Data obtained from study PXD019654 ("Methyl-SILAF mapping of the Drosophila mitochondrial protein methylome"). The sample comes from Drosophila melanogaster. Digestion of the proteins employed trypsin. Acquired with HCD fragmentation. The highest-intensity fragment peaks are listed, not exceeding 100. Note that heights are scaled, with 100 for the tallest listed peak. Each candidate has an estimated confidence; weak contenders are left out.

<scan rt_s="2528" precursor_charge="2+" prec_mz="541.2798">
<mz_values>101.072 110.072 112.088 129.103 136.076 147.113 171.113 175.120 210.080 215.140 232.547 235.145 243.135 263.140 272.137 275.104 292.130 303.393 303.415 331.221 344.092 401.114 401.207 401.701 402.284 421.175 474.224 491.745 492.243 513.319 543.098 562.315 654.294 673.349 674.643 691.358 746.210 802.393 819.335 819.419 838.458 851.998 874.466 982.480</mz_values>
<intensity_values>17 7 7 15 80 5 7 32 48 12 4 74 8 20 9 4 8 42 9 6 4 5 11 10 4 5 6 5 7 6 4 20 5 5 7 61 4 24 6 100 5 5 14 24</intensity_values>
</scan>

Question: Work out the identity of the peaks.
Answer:
175.120	y1
402.284	y3
562.315	y4
691.358	y5
819.419	y6
982.480	y7
491.745	y7^2
263.140	b2
673.349	y5-H2O
802.393	y6-NH3
401.207	y6-H2O^2
401.701	y6-NH3^2
235.145	a2
292.130	YQ internal
421.175	YQE internal
101.072	Q immonium
112.088	R-NH3 immonium
136.076	Y immonium

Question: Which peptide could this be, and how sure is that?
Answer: {"VYQEC(cam)VKR": "99%"}

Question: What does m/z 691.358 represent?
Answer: m/z 691.358 represents y5, namely the last 5 residues (ECVKR), charge 1+.